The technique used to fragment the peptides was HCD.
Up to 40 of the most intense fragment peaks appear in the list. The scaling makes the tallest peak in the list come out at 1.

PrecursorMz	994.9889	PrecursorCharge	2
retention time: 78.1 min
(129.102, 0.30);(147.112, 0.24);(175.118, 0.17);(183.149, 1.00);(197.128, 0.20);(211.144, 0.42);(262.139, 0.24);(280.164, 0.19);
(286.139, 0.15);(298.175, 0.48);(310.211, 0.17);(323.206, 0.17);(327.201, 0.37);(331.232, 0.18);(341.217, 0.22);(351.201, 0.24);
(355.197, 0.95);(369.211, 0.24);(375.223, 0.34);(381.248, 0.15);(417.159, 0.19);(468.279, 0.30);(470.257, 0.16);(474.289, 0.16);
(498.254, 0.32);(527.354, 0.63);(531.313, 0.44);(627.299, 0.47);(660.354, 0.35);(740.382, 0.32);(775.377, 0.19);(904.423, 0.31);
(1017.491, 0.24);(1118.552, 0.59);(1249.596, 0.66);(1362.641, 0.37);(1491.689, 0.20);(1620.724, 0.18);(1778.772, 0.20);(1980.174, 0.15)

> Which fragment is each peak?
147.112 → y1 +K
262.139 → y2 +D
375.223 → y3 +L
474.289 → y4 +V
531.313 → y5 +G
660.354 → y6 +E
775.377 → y7 +D
904.423 → y8 +E
1118.552 → y10 +TI
1249.596 → y11 +M
211.144 → b2 +PL
298.175 → b3 +S
369.211 → b4 +A
498.254 → b5 +E
627.299 → b6 +E
740.382 → b7 +L
129.102 → y1-H2O
280.164 → b3-H2O
351.201 → b4-H2O
183.149 → a2
341.217 → a4
470.257 → a5
286.139 → internal-EGV
417.159 → internal-SAEE

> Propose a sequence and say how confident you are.
PLSAEELMTIEDEGVLDK
Assignment confidence: 99%

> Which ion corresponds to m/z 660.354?
The ion observed at m/z 660.354 is y6. It represents the last 6 residues (EGVLDK), charge 1+.

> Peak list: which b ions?
b2, b3, b4, b5, b6 and b7.

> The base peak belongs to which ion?
Identity of m/z 183.149: a2 - the first 2 residues (PL), charge 1+, minus CO.